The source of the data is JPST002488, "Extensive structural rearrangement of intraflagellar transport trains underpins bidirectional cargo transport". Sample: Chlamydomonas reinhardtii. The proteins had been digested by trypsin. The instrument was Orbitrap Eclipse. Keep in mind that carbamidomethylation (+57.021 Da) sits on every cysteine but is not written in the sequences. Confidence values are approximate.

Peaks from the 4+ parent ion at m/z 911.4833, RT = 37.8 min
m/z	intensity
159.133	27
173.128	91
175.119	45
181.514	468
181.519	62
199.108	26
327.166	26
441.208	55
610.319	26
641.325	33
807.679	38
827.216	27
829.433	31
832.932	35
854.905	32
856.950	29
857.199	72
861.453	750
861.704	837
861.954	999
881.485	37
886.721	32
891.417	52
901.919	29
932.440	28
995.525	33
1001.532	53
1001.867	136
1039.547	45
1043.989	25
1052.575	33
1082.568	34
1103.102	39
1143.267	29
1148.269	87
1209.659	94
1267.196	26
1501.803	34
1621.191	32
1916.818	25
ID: TVPTQNPDASTIAAATQTLHNLAAAKDVDKLPVDR, 0.60
Precursor neutral mass: 3641.904 Da
Peak annotations: 173.128 a2, 175.119 y1, 641.325 b6, 861.453 y33++++, 861.704 y33++++ isotope, 861.954 y33++++ 2nd isotope, 881.485 y16++, 1001.532 y29+++, 1001.867 y29+++ isotope, 1039.547 y30+++, 1052.575 y19++, 1103.102 y20++, 1148.269 y33+++, 1209.659 y23++, 1501.803 y29++